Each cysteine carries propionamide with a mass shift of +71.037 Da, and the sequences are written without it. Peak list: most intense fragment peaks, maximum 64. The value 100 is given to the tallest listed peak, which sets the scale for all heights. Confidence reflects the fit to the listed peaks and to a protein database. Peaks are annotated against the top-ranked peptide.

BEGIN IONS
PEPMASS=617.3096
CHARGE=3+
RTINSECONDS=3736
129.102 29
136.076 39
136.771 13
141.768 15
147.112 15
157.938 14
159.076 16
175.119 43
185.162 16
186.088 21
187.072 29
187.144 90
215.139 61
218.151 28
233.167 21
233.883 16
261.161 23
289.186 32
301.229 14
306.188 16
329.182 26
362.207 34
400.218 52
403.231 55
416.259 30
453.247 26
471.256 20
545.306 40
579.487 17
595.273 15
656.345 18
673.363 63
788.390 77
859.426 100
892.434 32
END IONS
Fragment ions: 175.12 y1, 416.26 y3, 545.31 y4, 673.36 y5, 788.39 y6, 859.43 y7, 215.14 b2, 362.21 b3, 187.14 a2, 159.08 int AD-CO, 187.07 int AD, 233.17 int LF-CO, 261.16 int LF
ID: TLFIQCDVADQEQLR - near certain, 99%
Mods: only the fixed ones
Theoretical neutral mass: 1848.9040 Da
Intensity explained: 54%
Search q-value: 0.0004
Organism: Bos taurus
Order taken from the database: T1-L2, I4-V8, Q13-L14

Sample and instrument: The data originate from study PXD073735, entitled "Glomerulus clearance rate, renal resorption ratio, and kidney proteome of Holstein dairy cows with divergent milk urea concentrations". Organism: Bos taurus. Conditions of this sample: strain: German Holstein; material: kidney cortex and medulla; medium: total mixed ration, 15% crude protein. The proteins had been digested by trypsin. Measurements were performed with Q Exactive HF as the instrument.